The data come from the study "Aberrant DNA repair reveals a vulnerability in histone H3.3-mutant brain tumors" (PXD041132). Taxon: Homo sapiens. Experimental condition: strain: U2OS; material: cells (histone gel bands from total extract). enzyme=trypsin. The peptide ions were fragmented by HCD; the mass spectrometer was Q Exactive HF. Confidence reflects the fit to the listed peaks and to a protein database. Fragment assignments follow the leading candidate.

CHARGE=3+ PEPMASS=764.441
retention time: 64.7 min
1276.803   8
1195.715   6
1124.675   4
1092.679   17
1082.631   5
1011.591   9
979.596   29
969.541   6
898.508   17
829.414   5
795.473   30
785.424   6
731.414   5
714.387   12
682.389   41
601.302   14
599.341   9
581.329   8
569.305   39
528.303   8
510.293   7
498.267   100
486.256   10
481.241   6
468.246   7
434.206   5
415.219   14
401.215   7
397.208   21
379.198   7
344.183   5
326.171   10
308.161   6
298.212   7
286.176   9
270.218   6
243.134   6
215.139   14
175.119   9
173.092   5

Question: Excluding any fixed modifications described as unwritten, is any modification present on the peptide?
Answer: Yes, modified as follows: propionylation on K11 and propionylation on K13.

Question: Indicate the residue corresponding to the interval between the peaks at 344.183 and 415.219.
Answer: The difference is 71.036, which corresponds to alanine (A), residue mass 71.037.

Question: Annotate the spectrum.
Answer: 173.092: int(TA) | 175.119: y1 | 215.139: a2 | 243.134: b2 | 270.218: int(K[Propionyl]I-CO) | 286.176: int(ITA) | 298.212: int(K[Propionyl]I) | 326.171: b3-H2O | 344.183: b3 | 397.208: b4-H2O | 401.215: y3 | 415.219: b4 | 481.241: y4-NH3 | 498.267: y4 | 510.293: b5-H2O | 528.303: b5 | 569.305: y5 | 581.329: b6-H2O | 599.341: b6 | 601.302: int(PSTMK[Propionyl]) | 682.389: y6 | 714.387: int(PSTMK[Propionyl]I) | 795.473: y7 | 979.596: y8 | 1092.679: y9 | 1276.803: y10

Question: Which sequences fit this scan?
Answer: EITALAPSTMK[Propionyl]IK[Propionyl]IIAPPER, probability 0.90

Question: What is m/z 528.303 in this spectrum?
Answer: m/z 528.303 is due to b5, that is, the first 5 residues (EITAL), charge 1+.

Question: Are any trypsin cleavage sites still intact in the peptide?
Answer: It has none.

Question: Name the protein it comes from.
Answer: Actin, cytoplasmic 2 (ACTG1, P63261), residues 316 to 335 (other genes whose proteins hold it: 5).

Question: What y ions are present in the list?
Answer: y1, y3, y4, y5, y6, y7, y8, y9 and y10.